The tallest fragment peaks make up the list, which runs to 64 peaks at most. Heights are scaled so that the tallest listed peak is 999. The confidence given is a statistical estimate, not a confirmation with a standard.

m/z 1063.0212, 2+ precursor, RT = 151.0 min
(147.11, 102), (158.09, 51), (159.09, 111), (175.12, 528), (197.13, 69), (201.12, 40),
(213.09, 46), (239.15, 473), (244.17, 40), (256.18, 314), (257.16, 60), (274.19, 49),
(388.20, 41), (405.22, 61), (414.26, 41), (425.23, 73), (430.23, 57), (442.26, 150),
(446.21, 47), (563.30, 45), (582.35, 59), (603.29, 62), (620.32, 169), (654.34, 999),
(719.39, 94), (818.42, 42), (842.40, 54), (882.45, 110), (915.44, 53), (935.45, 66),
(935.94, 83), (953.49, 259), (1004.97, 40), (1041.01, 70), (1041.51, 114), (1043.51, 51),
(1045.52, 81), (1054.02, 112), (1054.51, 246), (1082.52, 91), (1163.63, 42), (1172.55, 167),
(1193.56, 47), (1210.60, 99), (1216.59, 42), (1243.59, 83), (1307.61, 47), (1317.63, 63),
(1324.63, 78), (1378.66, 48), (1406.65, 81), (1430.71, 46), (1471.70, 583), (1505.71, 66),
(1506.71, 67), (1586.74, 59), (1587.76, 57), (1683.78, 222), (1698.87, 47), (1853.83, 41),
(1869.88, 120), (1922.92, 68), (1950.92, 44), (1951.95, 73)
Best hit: VRWPDFNQEAYVGGTMVR
Certainty: 99%
PTMs: none; Formula: C95H141N27O27S; Theoretical neutral mass: 2124.0211 Da; Error: +3.2 ppm; Intensity explained: 84%; Backbone bonds with an ion: 15 of 17; Source protein: Polypeptide N-acetylgalactosaminyltransferase 2 (GALNT2, Q10471); Residues: 76-93; Observed mass: 2124.028 Da; Order not fixed by the main ion series: V1-R2, G14-T15
Peaks accounted for: 175.12 y1, 274.19 y2, 405.22 y3, 563.30 y5, 620.32 y6, 719.39 y7, 882.45 y8, 953.49 y9, 1082.52 y10, 1210.60 y11, 1324.63 y12, 1471.70 y13, 1586.74 y14, 1683.78 y15, 842.40 y15^2, 1869.88 y16, 935.45 y16^2, 256.18 b2, 442.26 b3, 654.34 b5, 915.44 b7, 1043.51 b8, 1172.55 b9, 1243.59 b10, 1406.65 b11, 1505.71 b12, 1950.92 b17, 158.09 y1-NH3, 257.16 y2-NH3, 388.20 y3-NH3, 603.29 y6-NH3, 1193.56 y11-NH3, 1307.61 y12-NH3, 1004.97 y17-NH3^2, 239.15 b2-NH3, 425.23 b3-NH3, 414.26 a3, 1378.66 a11, 1922.92 a17, 1054.02 p-H2O^2, 1054.51 p-NH3^2, 213.09 internal PD, 159.09 Imm-W, 1506.71 b12+i

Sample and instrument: organism=Homo sapiens. Experimental condition: material: cell line; strain: OVCAR5. The proteins underwent trypsin digestion. The experiment used HCD for fragmentation.